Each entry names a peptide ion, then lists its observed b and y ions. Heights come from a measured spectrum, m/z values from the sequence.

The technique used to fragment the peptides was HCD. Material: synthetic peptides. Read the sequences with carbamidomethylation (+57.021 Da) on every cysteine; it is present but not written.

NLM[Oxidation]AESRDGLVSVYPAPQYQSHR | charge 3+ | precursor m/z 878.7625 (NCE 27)
228.134   7 = b2
375.170   10 = b3
446.207   5 = b4
458.225   30 = y7++
542.270   41 = y9++
552.261   17 = b10++
601.795   14 = b11++
623.802   20 = y10++
645.311   19 = b12++
673.336   6 = y11++
716.852   6 = y12++
915.443   39 = y7
986.480   10 = y8
1083.533   100 = y9
1103.515   10 = b10
1246.596   22 = y10
1388.684   17 = b13
1432.697   7 = y12
1551.747   12 = b14

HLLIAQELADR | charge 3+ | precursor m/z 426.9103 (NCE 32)
175.119   100 = y1
237.637   6 = y4++
251.150   100 = b2
274.681   5 = b5++
290.146   22 = y2
361.183   97 = y3
364.234   78 = b3
474.267   78 = y4
477.318   90 = b4
495.293   4 = b9++
548.355   47 = b5
603.310   62 = y5
676.414   16 = b6
731.368   10 = y6
805.457   13 = b7

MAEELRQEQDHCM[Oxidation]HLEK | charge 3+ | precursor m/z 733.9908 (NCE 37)
147.113   67 = y1
203.085   67 = b2
276.155   32 = y2
389.239   22 = y3
526.298   34 = y4
684.304   30 = b11++
764.319   25 = b12++
987.456   27 = b8
1230.542   100 = b10
1367.601   28 = b11

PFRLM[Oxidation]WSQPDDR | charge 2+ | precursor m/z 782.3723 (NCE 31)
175.119   41 = y1
245.128   2 = b2
290.146   100 = y2
401.230   6 = b3
405.173   1 = y3
502.226   9 = y4
514.314   2 = b4
630.284   5 = y5
660.312   1 = y10++
661.349   1 = b5
717.316   6 = y6
733.846   2 = y11++
903.396   6 = y7
934.460   1 = b7
1050.431   2 = y8
1062.519   7 = b8
1163.515   3 = y9
1274.599   26 = b10
1389.626   8 = b11

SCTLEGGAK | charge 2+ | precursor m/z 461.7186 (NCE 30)
147.113   11 = y1
218.150   4 = y2
248.070   28 = b2
275.171   6 = y3
287.663   4 = y6++
332.193   27 = y4
338.187   1 = y7++
349.118   5 = b3
418.203   7 = y8++
461.235   45 = y5
574.320   39 = y6
675.367   100 = y7
835.398   3 = y8

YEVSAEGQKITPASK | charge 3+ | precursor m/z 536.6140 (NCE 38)
147.113   78 = y1
234.145   53 = y2
293.113   70 = b2
305.182   12 = y3
402.235   100 = y4
465.274   14 = y9++
503.282   44 = y5
529.796   13 = y10++
565.314   14 = y11++
608.830   42 = y12++
616.366   22 = y6
658.364   26 = y13++
744.461   18 = y7
929.541   27 = y9
1058.584   11 = y10
1216.653   10 = y12